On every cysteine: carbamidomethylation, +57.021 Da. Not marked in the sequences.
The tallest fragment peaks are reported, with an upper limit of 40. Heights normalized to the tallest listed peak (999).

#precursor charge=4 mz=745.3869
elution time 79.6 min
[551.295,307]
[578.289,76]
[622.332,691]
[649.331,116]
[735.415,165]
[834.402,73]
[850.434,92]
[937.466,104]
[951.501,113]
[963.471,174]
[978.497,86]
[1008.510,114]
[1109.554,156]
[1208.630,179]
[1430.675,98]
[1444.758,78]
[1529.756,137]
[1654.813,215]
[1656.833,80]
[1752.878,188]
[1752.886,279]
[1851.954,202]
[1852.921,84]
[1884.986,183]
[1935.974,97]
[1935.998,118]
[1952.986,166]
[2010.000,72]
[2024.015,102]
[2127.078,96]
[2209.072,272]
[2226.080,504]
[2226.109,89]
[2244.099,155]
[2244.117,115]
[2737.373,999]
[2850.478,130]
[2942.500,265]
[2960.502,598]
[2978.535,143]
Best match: QISSLHWQNPEITHVVTASDIANYVR
Probability correct: 99%
Formula: C132H204N38O41; Monoisotopic mass: 2977.5046 Da; Share of listed intensity explained: 67%; Cleavages seen: 13 of 25; Protein match: Phage protein (A0A6M4B7G0); Neutral mass: 2977.518 Da; Specificity: one end was not made by the enzyme; Residues whose order the peaks leave open: S3-W7, Q8-N9, P10-T13, H14-V15, N23-R26
Fragment matches: 551.295 = y4, 578.289 = internal-PEITH, 622.332 = y5, 649.331 = b6-NH3, 735.415 = y6, 850.434 = y7, 937.466 = y8, 963.471 = b8-NH3, 1008.510 = y9, 1109.554 = y10, 1208.630 = y11, 1444.758 = y13, 1654.813 = b14-NH3, 1752.878 = b15-H2O, 1851.954 = b16-H2O, 1852.921 = b16-NH3, 1884.986 = y17, 1952.986 = b17-H2O, 2024.015 = b18-H2O, 2127.078 = y19, 2226.080 = b20-H2O, 2244.099 = b20, 2737.373 = y24, 2850.478 = y25

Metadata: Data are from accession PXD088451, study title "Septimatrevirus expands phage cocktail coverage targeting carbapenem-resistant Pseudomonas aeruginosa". Enzyme used for proteolysis: trypsin. Which instrument? timsTOF HT.